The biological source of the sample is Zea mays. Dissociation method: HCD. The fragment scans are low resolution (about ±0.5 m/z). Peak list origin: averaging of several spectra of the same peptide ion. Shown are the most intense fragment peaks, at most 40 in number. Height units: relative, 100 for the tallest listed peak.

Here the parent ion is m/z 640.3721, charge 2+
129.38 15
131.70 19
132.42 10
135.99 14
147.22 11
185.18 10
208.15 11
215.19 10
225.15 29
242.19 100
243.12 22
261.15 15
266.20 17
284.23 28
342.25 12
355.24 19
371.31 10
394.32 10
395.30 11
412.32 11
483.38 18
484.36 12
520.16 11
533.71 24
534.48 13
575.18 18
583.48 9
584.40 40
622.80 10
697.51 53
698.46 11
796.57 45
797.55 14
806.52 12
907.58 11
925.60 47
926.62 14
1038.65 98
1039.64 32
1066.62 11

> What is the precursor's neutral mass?
By the relation M = (m/z − 1.00728) × 2, M is 1278.730 Da.

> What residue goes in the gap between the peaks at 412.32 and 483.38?
Taking the difference yields 71.06, in agreement with alanine (A), residue mass 71.04.

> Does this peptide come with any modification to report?
No, nothing to report.

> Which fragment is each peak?
  147.22 y1 +K
  284.23 y2 +H
  412.32 y3 +Q
  483.38 y4 +A
  584.40 y5 +T
  697.51 y6 +L
  796.57 y7 +V
  925.60 y8 +E
  1038.65 y9 +L
  520.16 y9 2+
  242.19 b2 +LQ
  355.24 b3 +L
  484.36 b4 +E
  583.48 b5 +V
  266.20 y2-H2O
  394.32 y3-H2O
  395.30 y3-NH3
  907.58 y8-H2O
  225.15 b2-NH3
  698.46 y6 M+1
  926.62 y8 M+1
  1039.64 y9 M+1

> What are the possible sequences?
LQLEVLTAQHK
Reliability: 0.99

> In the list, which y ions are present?
y1, y2, y3, y4, y5, y6, y7, y8 and y9.

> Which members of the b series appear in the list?
b2, b3, b4 and b5.

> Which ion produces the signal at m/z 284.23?
The ion at m/z 284.23 is y2, corresponding to the last 2 residues (HK), charge 1+.

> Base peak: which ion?
The annotation at m/z 242.19 is b2, which stands for the first 2 residues (LQ), charge 1+.